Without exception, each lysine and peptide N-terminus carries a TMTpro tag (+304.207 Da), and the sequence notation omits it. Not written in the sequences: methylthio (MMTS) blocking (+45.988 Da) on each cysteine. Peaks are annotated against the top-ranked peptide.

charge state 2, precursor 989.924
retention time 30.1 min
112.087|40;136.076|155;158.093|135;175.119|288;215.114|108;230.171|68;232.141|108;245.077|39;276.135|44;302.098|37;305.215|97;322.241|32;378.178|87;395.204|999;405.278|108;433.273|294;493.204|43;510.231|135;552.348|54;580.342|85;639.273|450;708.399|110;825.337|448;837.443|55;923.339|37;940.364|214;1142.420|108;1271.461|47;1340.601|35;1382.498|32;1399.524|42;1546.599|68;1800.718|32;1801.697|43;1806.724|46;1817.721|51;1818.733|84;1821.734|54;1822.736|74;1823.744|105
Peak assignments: 112.087 -> R-NH3 immonium | 136.076 -> Y immonium | 158.093 -> y1-NH3 | 175.119 -> y1 | 215.114 -> y2-NH3 | 232.141 -> y2 | 245.077 -> int(DE) | 276.135 -> int(FQ) | 302.098 -> int(DDA) | 305.215 -> intact tag | 378.178 -> y3-NH3 | 395.204 -> y3 | 405.278 -> a1 | 433.273 -> b1 | 493.204 -> y4-NH3 | 510.231 -> y4 | 552.348 -> a2 | 580.342 -> b2 | 639.273 -> y5 | 708.399 -> b3 | 825.337 -> y7 | 837.443 -> b4 | 923.339 -> y8-NH3 | 940.364 -> y8 | 1142.420 -> y10 | 1271.461 -> y11 | 1340.601 -> b9 | 1382.498 -> y12-NH3 | 1399.524 -> y12 | 1546.599 -> y13
Peptide candidates:
* QFQESDDADEDYGR (prob. 0.99)
PTMs: only the fixed ones; Chemical formula: C76[13C]7H120N20[15N]2O34; Theoretical neutral mass: 1977.8513 Da; Intensity explained: 88%; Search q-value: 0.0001; Observed mass: 1977.833 Da; Stretches of unproven order: S5-D6, A8-D9

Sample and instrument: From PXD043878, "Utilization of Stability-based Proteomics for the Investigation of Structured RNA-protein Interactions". The sample was prepared from Homo sapiens. Conditions of this sample: strain: LNCaP; material: nuclear lysate. Proteolysis: trypsin. The mass spectrometer used was Orbitrap Exploris 480, with HCD as the fragmentation method.